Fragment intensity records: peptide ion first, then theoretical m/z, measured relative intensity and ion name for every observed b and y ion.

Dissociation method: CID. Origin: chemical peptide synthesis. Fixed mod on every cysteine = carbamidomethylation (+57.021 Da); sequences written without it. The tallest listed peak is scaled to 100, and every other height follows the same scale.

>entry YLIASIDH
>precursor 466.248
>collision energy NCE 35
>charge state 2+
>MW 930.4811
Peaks
156.0768  1 y1
271.1037  3 y2
277.1547  56 b2
328.1741  4 y6²⁺
384.1878  4 y3
390.2387  17 b3
471.2198  7 y4
542.2569  43 y5
548.3079  2 b5
655.3409  100 y6
768.4250  2 y7

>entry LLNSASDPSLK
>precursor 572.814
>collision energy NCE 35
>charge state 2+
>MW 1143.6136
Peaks
227.1754  28 b2
280.1579  2 y5²⁺
323.6740  1 y6²⁺
341.2183  14 b3
347.2289  6 y3
359.1925  1 y7²⁺
402.7085  2 y8²⁺
428.2504  14 b4
444.2816  72 y4
459.7300  23 y9²⁺
499.2875  33 b5
516.2720  11 y10²⁺
559.3086  21 y5
586.3195  3 b6
646.3406  86 y6
701.3464  37 b7
717.3777  40 y7
804.4098  32 y8
885.4312  1 b9
918.4527  100 y9
998.5153  6 b10
1031.5367  2 y10

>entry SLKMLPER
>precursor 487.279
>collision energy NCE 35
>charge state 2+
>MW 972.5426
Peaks
175.1190  7 y1
201.1234  3 b2
329.2183  6 b3
387.2206  92 y6²⁺
401.2143  38 y3
443.7626  6 y7²⁺
460.2588  28 b4
514.2984  52 y4
573.3429  18 b5
645.3389  100 y5
773.4338  23 y6
799.4382  5 b7

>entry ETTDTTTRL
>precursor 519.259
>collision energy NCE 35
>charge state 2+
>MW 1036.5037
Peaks
231.0975  8 b2
288.2030  25 y2
296.1767  7 y5²⁺
332.1452  1 b3
389.2507  54 y3
404.2140  21 y7²⁺
447.1722  4 b4
453.7118  36 b8²⁺
454.7378  17 y8²⁺
490.2984  100 y4
548.2198  4 b5
591.3461  53 y5
649.2675  2 b6
706.3730  26 y6
807.4207  32 y7
906.4163  4 b8

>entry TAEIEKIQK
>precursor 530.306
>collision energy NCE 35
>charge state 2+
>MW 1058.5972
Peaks
173.0921  41 b2
258.6788  3 y4²⁺
275.1714  10 y2
302.1347  51 b3
336.6818  1 b6²⁺
379.7422  11 y6²⁺
388.2554  30 y3
415.2187  14 b4
444.2635  87 y7²⁺
457.2531  4 b8²⁺
479.7820  61 y8²⁺
516.3504  58 y4
544.2613  11 b5
645.3930  100 y5
672.3563  10 b6
758.4771  94 y6
785.4404  24 b7
887.5197  82 y7
913.4989  35 b8
958.5568  3 y8

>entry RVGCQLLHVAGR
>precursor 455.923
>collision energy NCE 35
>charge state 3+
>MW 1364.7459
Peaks
175.1190  5 y1
232.1404  4 y2
237.1181  6 b4²⁺
256.1768  2 b2
270.1561  46 y5²⁺
301.1474  9 b5²⁺
303.1775  43 y3
313.1983  2 b3
326.6981  10 y6²⁺
357.6894  18 b6²⁺
383.2401  5 y7²⁺
402.2459  73 y4
414.2314  9 b7²⁺
447.2694  14 y8²⁺
473.2289  5 b4
482.7609  54 b8²⁺
527.2847  6 y9²⁺
532.2951  22 b9²⁺
539.3049  100 y5
555.7955  3 y10²⁺
567.8137  4 b10²⁺
596.3244  4 b11²⁺
601.2875  40 b5
605.3297  8 y11²⁺
652.3889  25 y6
714.3716  40 b6
765.4730  3 y7
827.4556  47 b7

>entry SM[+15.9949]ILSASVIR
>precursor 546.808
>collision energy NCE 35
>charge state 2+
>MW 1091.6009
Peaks
175.1190  7 y1
235.0747  41 b2
288.2030  11 y2
348.1588  52 b3
387.2714  9 y3
461.2428  38 b4
474.3035  24 y4
503.2917  9 y9²⁺
619.3120  7 b6
632.3726  100 y6
706.3440  5 b7
745.4567  88 y7
805.4124  3 b8
858.5407  84 y8
918.4965  5 b9

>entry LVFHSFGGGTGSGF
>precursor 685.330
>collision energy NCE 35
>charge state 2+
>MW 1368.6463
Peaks
213.1598  8 b2
223.1077  25 y2
310.1397  17 y3
360.2282  8 b3
367.1612  26 y4
423.2189  4 b8²⁺
451.7296  6 b9²⁺
468.2089  32 y5
497.2871  25 b4
502.2534  9 b10²⁺
505.7200  4 y11²⁺
525.2303  34 y6
530.7642  13 b11²⁺
574.2802  72 b12²⁺
579.2542  62 y12²⁺
582.2518  43 y7
584.3191  98 b5
602.7909  94 b13²⁺
628.7884  17 y13²⁺
639.2733  100 y8
731.3875  79 b6
786.3417  21 y9
788.4090  70 b7
845.4304  57 b8
873.3737  21 y10
902.4519  62 b9
1003.4996  94 b10
1010.4326  21 y11
1060.5210  64 b11
1147.5531  70 b12
1157.5011  51 y12
1204.5746  23 b13

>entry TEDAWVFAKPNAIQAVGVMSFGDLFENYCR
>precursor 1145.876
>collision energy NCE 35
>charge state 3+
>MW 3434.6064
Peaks
335.1496  3 y2
371.1529  1 y5²⁺
417.1616  4 b4
498.2129  17 y3
558.7426  3 y8²⁺
573.2849  4 b10²⁺
587.2533  3 y9²⁺
603.2409  4 b5
612.2559  30 y4
630.3064  1 b11²⁺
660.7875  7 y10²⁺
665.8250  6 b12²⁺
702.3093  14 b6
704.3035  5 y11²⁺
722.3670  3 b13²⁺
741.2985  46 y5
769.8238  5 y12²⁺
786.3963  7 b14²⁺
819.3580  6 y13²⁺
821.9149  7 b15²⁺
847.8687  11 y14²⁺
849.3777  12 b7
871.4490  17 b16²⁺
888.3669  52 y6
897.4029  10 y15²⁺
899.9598  19 b17²⁺
920.4149  11 b8
949.4940  38 b18²⁺
996.9507  11 y17²⁺
1001.4509  29 y7
1015.0142  24 b19²⁺
1048.5098  17 b9
1053.4928  18 y18²⁺
1058.5303  25 b20²⁺
1116.4779  58 y8
1132.0645  23 b21²⁺
1160.5752  4 b22²⁺
1173.4994  69 y9
1194.5592  10 y21²⁺
1218.0886  10 b23²⁺
1258.6067  15 y22²⁺
1259.6055  13 b11
1274.6306  28 b24²⁺
1294.1252  10 y23²⁺
1320.5677  35 y10
1330.6426  8 b12
1348.1649  14 b25²⁺
1367.6594  100 y24²⁺
1407.5997  44 y11
1412.6862  39 b26²⁺
1417.1936  10 y25²⁺
1443.7267  10 b13
1469.7076  21 b27²⁺
1538.6403  32 y12
1545.7518  4 y27²⁺
1551.2393  28 b28²⁺
1571.7853  6 b14
1603.2654  4 y28²⁺
1631.2546  8 b29²⁺
1637.7086  4 y13
1642.8224  4 b15
1667.7866  1 y29²⁺
1694.7301  13 y14
1741.8907  11 b16
1793.7986  4 y15
1798.9122  2 b17
1897.9807  6 b18
1992.8943  2 y17

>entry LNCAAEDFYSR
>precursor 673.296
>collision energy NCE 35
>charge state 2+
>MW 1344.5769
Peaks
228.1343  11 b2
262.1510  13 y2
388.1649  22 b3
425.2143  26 y3
459.2020  12 b4
530.2391  13 b5
559.7322  52 y9²⁺
572.2827  28 y4
616.7537  24 y10²⁺
659.2817  9 b6
687.3097  53 y5
774.3087  10 b7
816.3522  76 y6
887.3893  100 y7
921.3771  8 b8
958.4265  65 y8
1084.4404  8 b9
1118.4572  57 y9
1171.4724  2 b10
1232.5001  2 y10

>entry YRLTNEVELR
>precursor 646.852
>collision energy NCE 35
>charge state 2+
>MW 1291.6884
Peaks
288.2030  65 y2
320.1717  7 b2
417.2456  4 y3
433.2558  1 b3
516.3140  22 y4
534.3035  2 b4
565.3198  2 y9²⁺
759.3995  8 y6
777.3890  26 b6
860.4472  16 y7
876.4574  12 b7
973.5313  30 y8
1005.5000  100 b8
1118.5841  14 b9

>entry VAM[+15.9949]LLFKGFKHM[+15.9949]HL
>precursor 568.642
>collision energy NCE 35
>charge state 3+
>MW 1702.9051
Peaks
171.1128  2 b2
269.1608  5 y2
277.1312  5 y4²⁺
318.1482  7 b3
341.1787  5 y5²⁺
410.2435  5 b7²⁺
416.1962  2 y3
431.2323  5 b4
438.7542  7 b8²⁺
443.2236  7 y7²⁺
507.2711  7 y8²⁺
512.2885  64 b9²⁺
544.3163  11 b5
553.2551  27 y4
580.8053  16 y9²⁺
637.3474  41 y10²⁺
681.3501  5 y5
691.3848  5 b6
693.8894  61 y11²⁺
718.3831  5 b12²⁺
767.4071  100 y12²⁺
786.9125  20 b13²⁺
802.9257  50 y13²⁺
885.4399  5 y7

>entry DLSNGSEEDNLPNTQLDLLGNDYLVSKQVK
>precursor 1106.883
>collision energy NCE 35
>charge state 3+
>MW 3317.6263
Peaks
589.3668  4 y5
625.8406  14 y11²⁺
682.3826  7 y12²⁺
688.4352  3 y6
703.2893  1 b7
738.9247  6 y13²⁺
796.4381  10 y14²⁺
832.3319  3 b8
852.9802  10 y15²⁺
917.0095  3 y16²⁺
947.3589  4 b9
964.5826  7 y8
967.5333  7 y17²⁺
1061.4017  4 b10
1073.0812  100 y19²⁺
1079.6095  4 y9
1129.6232  24 y20²⁺
1174.4858  24 b11
1186.6447  23 y21²⁺
1244.1581  31 y22²⁺
1250.6740  6 y11
1308.6794  32 y23²⁺
1363.7579  3 y12
1373.2007  8 y24²⁺
1416.7167  15 y25²⁺
1445.2274  21 y26²⁺
1476.8420  3 y13
1502.2489  7 y27²⁺
1537.2335  1 b28²⁺
1545.7649  6 y28²⁺